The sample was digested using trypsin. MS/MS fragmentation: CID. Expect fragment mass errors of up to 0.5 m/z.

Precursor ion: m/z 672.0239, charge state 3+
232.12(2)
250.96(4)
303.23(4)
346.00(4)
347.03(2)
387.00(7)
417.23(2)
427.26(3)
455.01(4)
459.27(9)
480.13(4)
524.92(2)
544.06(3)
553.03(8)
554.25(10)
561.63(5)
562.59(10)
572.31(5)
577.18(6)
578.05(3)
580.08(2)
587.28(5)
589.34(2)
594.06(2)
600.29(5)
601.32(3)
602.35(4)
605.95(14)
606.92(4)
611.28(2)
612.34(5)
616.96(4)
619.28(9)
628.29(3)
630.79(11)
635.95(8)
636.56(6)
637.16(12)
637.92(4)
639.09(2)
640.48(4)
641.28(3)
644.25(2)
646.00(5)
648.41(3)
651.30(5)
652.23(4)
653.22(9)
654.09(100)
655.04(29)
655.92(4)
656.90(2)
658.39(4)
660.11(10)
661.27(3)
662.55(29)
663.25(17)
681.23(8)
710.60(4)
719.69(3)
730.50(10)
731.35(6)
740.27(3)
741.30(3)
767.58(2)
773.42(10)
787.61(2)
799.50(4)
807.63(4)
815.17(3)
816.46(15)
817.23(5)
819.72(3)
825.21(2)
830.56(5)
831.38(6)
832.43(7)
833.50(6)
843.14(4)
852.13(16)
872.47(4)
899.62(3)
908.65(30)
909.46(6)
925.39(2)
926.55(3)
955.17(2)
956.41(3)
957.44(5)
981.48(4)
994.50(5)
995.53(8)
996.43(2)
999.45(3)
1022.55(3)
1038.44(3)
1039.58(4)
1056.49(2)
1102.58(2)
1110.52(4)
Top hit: VVIAGDVSADKPALTSNSNR (prob. 0.99)
Molecular formula: C84H144N26O31
Precursor mass error: +0.4 ppm
Matched intensity: 37%
Cleavages seen: 6 of 19
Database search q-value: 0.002
Matched peaks: 605.95: y(18)+++, 637.16: y(12)++, 654.09: b(7), 655.04: b(7) 13C, 681.23: y(13)++, 730.50: y(14)++, 773.42: y(7)-H2O, 816.46: y(16)++, 852.13: y(17)++, 908.65: y(18)++